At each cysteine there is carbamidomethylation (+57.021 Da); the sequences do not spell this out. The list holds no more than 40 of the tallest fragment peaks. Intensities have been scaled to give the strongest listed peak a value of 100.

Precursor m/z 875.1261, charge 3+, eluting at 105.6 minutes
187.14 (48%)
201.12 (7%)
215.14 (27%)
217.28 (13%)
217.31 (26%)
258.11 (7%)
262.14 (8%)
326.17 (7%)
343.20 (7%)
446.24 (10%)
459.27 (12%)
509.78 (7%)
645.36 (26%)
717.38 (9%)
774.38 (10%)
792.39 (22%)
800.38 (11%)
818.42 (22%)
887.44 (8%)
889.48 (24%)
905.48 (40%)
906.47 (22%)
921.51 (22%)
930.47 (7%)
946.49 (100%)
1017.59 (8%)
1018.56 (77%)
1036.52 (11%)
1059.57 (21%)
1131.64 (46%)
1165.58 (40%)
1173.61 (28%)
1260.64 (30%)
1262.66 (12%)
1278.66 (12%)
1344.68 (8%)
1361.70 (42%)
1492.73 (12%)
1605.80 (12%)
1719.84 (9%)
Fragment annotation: 262.14 is y2 +DK | 717.38 is y6 | 818.42 is y7 +T | 889.48 is y8 +A | 946.49 is y9 +G | 1059.57 is y10 +L | 1173.61 is y11 +N | 1260.64 is y12 +S | 1361.70 is y13 +T | 1492.73 is y14 +M | 1605.80 is y15 +I | 343.20 is b3 +KVD | 792.39 is b7 | 905.48 is b8 +I | 1018.56 is b9 +I | 509.78 is b9++ | 1131.64 is b10 +I | 1262.66 is b11 +M | 1344.68 is y13-NH3 | 326.17 is b3-NH3 | 774.38 is b7-H2O | 187.14 is internal TI-CO | 215.14 is internal TI
Suggested sequence: KVDFSNTIIIMTSNLGATALRDDK
ID confidence: firm
Competing matches: none found
Modified residues: none; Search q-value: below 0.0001; Protein match: ATP-dependent Clp protease ATP-binding subunit (IGS65_006955, A0AAX1K1P5); Precursor neutral mass: 2622.356 Da; Stretches of unproven order: K1-D3, F4-T7, A19-D22, D23-K24

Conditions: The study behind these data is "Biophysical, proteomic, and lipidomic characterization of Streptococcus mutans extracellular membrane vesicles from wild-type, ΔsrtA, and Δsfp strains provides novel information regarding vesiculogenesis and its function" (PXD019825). Taxon: Streptococcus mutans serotype C. Experimental condition: material: cytoplasmic membrane; medium: Terleckyj defined medium; genotype: srtA deletion. Enzymatic digestion was performed using trypsin. The instrument in this experiment was Q Exactive HF.